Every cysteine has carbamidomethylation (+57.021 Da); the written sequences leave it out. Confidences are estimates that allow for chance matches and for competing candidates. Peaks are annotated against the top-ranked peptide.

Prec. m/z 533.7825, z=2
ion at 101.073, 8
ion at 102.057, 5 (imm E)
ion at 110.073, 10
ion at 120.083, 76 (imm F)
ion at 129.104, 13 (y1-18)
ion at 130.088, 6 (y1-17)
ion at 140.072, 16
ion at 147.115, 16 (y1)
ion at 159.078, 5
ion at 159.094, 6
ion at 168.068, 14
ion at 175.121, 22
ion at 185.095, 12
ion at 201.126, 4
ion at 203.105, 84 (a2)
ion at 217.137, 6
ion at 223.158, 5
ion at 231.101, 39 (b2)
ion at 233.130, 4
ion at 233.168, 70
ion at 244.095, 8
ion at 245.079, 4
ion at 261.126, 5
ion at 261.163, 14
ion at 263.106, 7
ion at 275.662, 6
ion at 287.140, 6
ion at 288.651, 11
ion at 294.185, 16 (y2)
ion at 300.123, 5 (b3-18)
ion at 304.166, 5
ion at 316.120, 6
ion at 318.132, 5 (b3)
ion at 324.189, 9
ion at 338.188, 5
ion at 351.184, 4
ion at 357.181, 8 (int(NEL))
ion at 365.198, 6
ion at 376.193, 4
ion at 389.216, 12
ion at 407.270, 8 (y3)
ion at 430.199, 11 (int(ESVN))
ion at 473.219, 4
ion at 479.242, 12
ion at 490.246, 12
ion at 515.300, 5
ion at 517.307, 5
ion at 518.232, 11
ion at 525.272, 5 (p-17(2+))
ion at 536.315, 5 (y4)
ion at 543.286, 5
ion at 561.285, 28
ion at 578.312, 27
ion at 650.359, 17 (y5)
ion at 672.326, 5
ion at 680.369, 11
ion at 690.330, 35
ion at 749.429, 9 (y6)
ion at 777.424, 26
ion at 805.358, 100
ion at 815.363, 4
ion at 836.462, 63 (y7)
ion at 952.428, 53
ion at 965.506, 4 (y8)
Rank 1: TESVNELFK
ID confidence: 99%
Calculated mass: 1065.5342 Da
Precursor mass error: +15.2 ppm
Share of listed intensity explained: 38%
Bonds covered: 8 of 8
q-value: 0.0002
Order not fixed by the main ion series: none
Further peaks fit a co-eluting peptide: IFDEAWER, 2+, precursor 533.26. Ions: 175.121: y1, 261.163: b2, 304.166: y2, 376.193: b3, 490.246: y3, 561.285: y4, 690.330: y5, 805.358: y6, 952.428: y7

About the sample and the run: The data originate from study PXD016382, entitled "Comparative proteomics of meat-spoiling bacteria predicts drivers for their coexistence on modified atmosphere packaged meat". Recorded for this sample: material: bacterial cells; medium: meat simulation medium; time: exponential growth phase. Enzyme used for proteolysis: trypsin. Instrument and fragmentation method: Q Exactive HF-X, HCD.